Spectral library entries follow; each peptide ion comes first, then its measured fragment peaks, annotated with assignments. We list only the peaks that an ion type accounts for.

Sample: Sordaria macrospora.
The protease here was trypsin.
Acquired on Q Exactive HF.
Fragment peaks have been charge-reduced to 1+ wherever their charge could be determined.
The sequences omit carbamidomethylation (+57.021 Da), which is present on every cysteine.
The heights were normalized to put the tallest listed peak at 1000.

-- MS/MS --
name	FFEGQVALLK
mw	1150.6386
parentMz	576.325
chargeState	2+
     Ion m/z    INTENSITY          ion
      84.045           49   imm(E-H2O)
      84.081           64   imm(K-NH3)
      86.097          419     imm(L/I)
     101.071           26       imm(Q)
     102.056           32       imm(E)
     120.081         1000       imm(F)
     129.103          112       y1-H2O
     130.087           52       y1-NH3
     143.118           30    int VA-CO
     147.113          101           y1
     157.134           47    int AL-CO
     171.113           32       int VA
     185.128           30       int AL
     186.088           28       int GQ
     199.181           44    int LL-CO
     227.176           25       int LL
     249.123           51    int FE-CO
     260.198           58           y2
     267.149          629           a2
     277.118           58       int FE
     295.144          139           b2
     297.119           27  int EGQ-H2O
     315.129           35      int EGQ
     356.193           30     int GQVA
     373.281           52           y3
     444.319           94           y4
     543.388           40           y5
     839.500           31       y8-H2O
     857.512          321           y8
    1004.580           84           y9
Probability: 0.99

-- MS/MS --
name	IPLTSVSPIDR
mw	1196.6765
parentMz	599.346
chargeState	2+
     Ion m/z    INTENSITY          ion
      86.097         1000     imm(L/I)
     175.119          503           y1
     183.149          726           a2
     197.129           94   int LT-H2O
     201.123           84    int ID-CO
     211.144          587           b2
     215.139          252       int LT
     229.119           75       int ID
     312.193          222      int PLT
     500.285          121           y4
     542.806          291        y10^2
     587.316          336           y5
     686.386          137           y6
     773.416          377           y7
     856.447           92       y8-H2O
     874.464          897           y8
     987.549          474           y9
    1066.591          299      y10-H2O
Probability: 0.99

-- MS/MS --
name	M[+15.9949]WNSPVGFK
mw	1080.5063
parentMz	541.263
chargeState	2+
     Ion m/z    INTENSITY          ion
      84.082          476   imm(K-NH3)
     120.081          753       imm(F)
     129.102         1000       y1-H2O
     130.086          310       y1-NH3
     147.113          597           y1
     159.092          159       imm(W)
     294.181          216           y2
     306.127          776           a2
     316.113          183       b2-H2O
     334.121          232           b2
     351.203          553           y3
     532.750          151      p-NH3^2
     547.327          495           y5
     634.356          525           y6
     731.373          175       y7-NH3
     748.398          934           y7
     934.471          147           y8
Probability: 0.99